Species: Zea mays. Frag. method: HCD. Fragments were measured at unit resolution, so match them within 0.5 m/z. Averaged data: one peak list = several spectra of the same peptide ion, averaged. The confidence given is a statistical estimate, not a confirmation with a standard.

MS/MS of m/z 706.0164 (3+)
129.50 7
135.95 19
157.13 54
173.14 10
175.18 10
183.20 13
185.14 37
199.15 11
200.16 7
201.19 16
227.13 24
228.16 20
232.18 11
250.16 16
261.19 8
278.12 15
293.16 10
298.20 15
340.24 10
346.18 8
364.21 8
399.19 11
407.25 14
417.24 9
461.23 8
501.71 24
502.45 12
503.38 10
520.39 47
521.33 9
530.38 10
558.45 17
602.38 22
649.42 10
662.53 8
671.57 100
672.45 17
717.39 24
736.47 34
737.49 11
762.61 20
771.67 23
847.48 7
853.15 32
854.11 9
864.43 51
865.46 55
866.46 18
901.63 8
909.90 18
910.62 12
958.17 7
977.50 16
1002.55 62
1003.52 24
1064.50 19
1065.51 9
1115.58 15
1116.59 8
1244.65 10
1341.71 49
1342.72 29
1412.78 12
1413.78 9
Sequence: ALLNYEAPEIHESEPFTR
Confidence in the match: almost certain
Lower-ranked matches: -
Mods: none | Molecular formula: C95H142N24O31 | Matched intensity: 59% | Cleavages seen: 14 of 17 | Order not fixed by the main ion series: A1-L2, P15-T17
Peak assignments:
157.13  y1-H2O or a2
175.18  y1
185.14  b2
298.20  b3
501.71  b9²⁺ or y8²⁺
520.39  y4
521.33  y4 13C
649.42  y5
662.53  y11-H2O²⁺
671.57  y11²⁺
736.47  y6
737.49  y6 13C
762.61  y13-H2O²⁺
771.67  y13²⁺
853.15  y14²⁺
865.46  y7
866.46  y7 13C
909.90  y15²⁺
1002.55  y8
1003.52  y8 13C
1115.58  y9
1116.59  y9 13C
1244.65  y10
1341.71  y11
1342.72  y11 13C
1412.78  y12
1413.78  y12 13C